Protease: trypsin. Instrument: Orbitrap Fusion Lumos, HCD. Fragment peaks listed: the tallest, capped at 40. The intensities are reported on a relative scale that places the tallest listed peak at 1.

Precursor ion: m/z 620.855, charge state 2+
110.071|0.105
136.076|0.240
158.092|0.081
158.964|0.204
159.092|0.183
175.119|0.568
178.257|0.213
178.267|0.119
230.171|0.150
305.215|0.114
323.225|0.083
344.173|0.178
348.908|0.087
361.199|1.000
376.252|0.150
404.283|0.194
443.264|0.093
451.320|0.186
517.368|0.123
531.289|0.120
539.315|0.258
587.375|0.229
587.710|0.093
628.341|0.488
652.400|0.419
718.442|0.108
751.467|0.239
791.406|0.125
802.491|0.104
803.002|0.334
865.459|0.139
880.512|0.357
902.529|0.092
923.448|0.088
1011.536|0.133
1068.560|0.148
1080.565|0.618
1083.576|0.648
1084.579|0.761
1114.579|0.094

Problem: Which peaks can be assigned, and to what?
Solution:
| m/z | ion |
|---|---|
| 361.199 | y(2) |
| 175.119 | y(1) |
| 652.400 | b(3) |
| 880.512 | b(5) |
| 539.315 | b(2) |
| 136.076 | imm. Y |
| 751.467 | b(4) |
| 159.092 | imm. W |
| 344.173 | y(2)-17 |
| 376.252 | b(1) |
| 865.459 | y(6) |
| 305.215 | intact tag |
| 158.092 | y(1)-17 |

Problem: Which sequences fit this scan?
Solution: (tmtpro)-AYIVEWR
ID confidence: high
Other candidates: -

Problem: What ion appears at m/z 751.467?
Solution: m/z 751.467 is identified as b(4), representing the first 4 residues (AYIV), charge 1+.

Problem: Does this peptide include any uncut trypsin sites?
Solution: No missed cleavages.